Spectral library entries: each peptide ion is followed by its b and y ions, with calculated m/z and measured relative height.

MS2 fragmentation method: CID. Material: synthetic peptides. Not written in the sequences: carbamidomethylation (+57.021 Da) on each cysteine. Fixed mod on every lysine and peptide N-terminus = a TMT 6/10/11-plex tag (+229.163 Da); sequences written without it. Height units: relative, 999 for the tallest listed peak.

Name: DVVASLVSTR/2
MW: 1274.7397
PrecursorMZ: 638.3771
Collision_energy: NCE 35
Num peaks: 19
276.17 79 y2
331.70 13 y6²⁺
345.20 710 b1
363.20 66 y3
416.75 223 y8²⁺
444.27 447 b2
462.27 105 y4
543.33 710 b3
575.35 92 y5
614.37 342 b4
662.38 158 y6
701.40 276 b5
733.42 473 y7
814.49 447 b6
832.49 539 y8
913.56 486 b7
931.56 999 y9
1000.59 276 b8
1101.64 171 b9

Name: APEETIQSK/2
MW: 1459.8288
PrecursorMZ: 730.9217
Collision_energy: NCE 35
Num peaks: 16
301.21 430 b1
376.28 120 y1
463.31 230 y2
527.30 150 b3
580.82 100 y8²⁺
591.37 280 y3
656.35 210 b4
704.45 230 y4
757.39 90 b5
805.50 200 y5
870.48 130 b6
934.54 200 y6
998.54 140 b7
1063.58 30 y7
1085.57 50 b8
1160.64 999 y8

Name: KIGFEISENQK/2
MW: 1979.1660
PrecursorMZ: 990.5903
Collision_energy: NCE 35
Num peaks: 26
376.28 240 y1
504.33 160 y2
517.33 20 b5²⁺
573.87 10 b6²⁺
587.43 999 b1
617.38 30 b7²⁺
618.38 519 y3
681.91 10 b8²⁺
700.51 440 b2
738.93 90 b9²⁺
747.42 190 y4
757.53 140 b3
802.96 170 b10²⁺
834.45 569 y5
904.60 310 b4
947.54 569 y6
1033.64 559 b5
1076.58 200 y7
1146.73 380 b6
1223.65 150 y8
1233.76 110 b7
1280.67 639 y9
1362.80 340 b8
1393.75 799 y10
1476.85 160 b9
1604.90 150 b10

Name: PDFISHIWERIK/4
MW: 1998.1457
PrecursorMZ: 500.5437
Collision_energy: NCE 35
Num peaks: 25
323.23 120 y3²⁺
376.28 100 y1
387.76 50 y4²⁺
404.25 380 y7³⁺
433.26 370 y8³⁺
442.25 330 b2
463.75 210 b6²⁺
470.95 80 y9³⁺
480.80 999 y5²⁺
489.36 80 y2
504.27 30 b10³⁺
520.29 619 b7²⁺
537.34 659 y6²⁺
541.97 20 b11³⁺
558.32 10 y11³⁺
589.32 400 b3
605.87 280 y7²⁺
613.33 30 b8²⁺
649.38 569 y8²⁺
677.85 40 b9²⁺
702.40 180 b4
705.92 30 y9²⁺
789.43 150 b5
836.97 10 y11²⁺
926.49 20 b6

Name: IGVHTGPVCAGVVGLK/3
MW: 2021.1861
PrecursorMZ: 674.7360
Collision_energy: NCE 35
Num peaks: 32
343.25 10 b1
369.23 10 b5²⁺
376.28 230 y1
397.74 30 b6²⁺
446.27 30 b7²⁺
489.36 200 y2
495.80 190 b8²⁺
499.34 40 b3
516.81 20 y8²⁺
546.38 959 y3
566.34 100 y9²⁺
575.82 300 b9²⁺
611.33 420 b10²⁺
614.87 80 y10²⁺
636.40 140 b4
639.84 749 b11²⁺
643.38 70 y11²⁺
645.45 629 y4
689.38 999 b12²⁺
693.90 30 y12²⁺
737.45 50 b5
738.91 659 b13²⁺
744.52 70 y5
762.43 10 y13²⁺
767.42 450 b14²⁺
794.47 60 b6
801.54 190 y6
823.97 290 b15²⁺
840.48 20 y15²⁺
872.58 90 y7
990.59 30 b8
1032.61 80 y8

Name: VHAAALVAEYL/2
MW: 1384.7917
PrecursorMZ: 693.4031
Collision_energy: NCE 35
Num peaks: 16
295.17 50 y2
340.21 90 b5²⁺
396.75 180 b6²⁺
446.28 230 b7²⁺
466.30 10 b2
481.80 250 b8²⁺
495.24 30 y4
537.33 10 b3
546.32 999 b9²⁺
594.31 30 y5
608.37 20 b4
627.86 549 b10²⁺
792.49 110 b6
891.56 180 b7
962.60 70 b8
1091.64 60 b9

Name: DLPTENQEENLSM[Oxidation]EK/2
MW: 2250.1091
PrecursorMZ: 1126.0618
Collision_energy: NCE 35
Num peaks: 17
345.20 375 b1
376.28 125 y1
458.28 500 b2
505.32 125 y2
739.39 125 y4
785.42 375 b5
899.47 125 b6
966.51 250 y6
1027.53 250 b7
1095.56 999 y7
1156.57 125 b8
1285.61 375 b9
1399.65 125 b10
1466.70 250 y10
1512.74 125 b11
1793.84 375 y13
1906.93 250 y14

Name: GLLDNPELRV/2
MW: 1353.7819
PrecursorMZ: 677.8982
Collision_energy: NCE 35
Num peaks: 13
287.19 10 b1
387.27 130 y3
400.28 40 b2
513.36 30 b3
613.37 30 y5
619.36 60 b9²⁺
628.39 999 b4
727.41 360 y6
742.43 90 b5
842.44 20 y7
955.52 20 y8
968.53 180 b7
1081.61 20 b8